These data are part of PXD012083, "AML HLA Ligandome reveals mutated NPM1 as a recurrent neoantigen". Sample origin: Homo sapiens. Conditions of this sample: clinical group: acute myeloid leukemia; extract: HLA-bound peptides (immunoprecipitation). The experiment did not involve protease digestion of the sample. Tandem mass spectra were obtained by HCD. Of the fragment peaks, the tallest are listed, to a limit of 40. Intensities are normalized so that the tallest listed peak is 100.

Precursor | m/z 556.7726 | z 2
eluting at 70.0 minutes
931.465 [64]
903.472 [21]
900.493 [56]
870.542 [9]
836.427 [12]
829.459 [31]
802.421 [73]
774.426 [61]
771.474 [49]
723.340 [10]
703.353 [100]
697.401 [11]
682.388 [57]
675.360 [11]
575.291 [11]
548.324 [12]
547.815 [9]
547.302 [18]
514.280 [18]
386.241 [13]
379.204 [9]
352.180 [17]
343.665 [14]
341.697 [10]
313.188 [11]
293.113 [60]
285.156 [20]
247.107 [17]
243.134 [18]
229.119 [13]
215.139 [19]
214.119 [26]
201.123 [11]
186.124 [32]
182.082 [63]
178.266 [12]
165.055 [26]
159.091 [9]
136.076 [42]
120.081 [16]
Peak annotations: 182.082 -> y1, 575.291 -> b5, 703.353 -> b6, 352.180 -> b6^2, 802.421 -> b7, 931.465 -> b8, 293.113 -> y2-H2O, 343.665 -> b6-NH3^2, 547.302 -> a5, 675.360 -> a6, 774.426 -> a7, 903.472 -> a8, 201.123 -> internal-VE-CO, 229.119 -> internal-VE, 120.081 -> imm(F), 136.076 -> imm(Y)
Ranking:
1. DGRVFQVEY | 0.98
Modifications: none
Elemental formula: C50H73N13O16
Theoretical neutral mass: 1111.5298 Da
Precursor mass error: +0.7 ppm
Matched intensity: 54%
Bond coverage: 4 of 8
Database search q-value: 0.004
Taxon: Homo sapiens
Neutral mass: 1111.531 Da
Order not shown by the fragments: D1-F5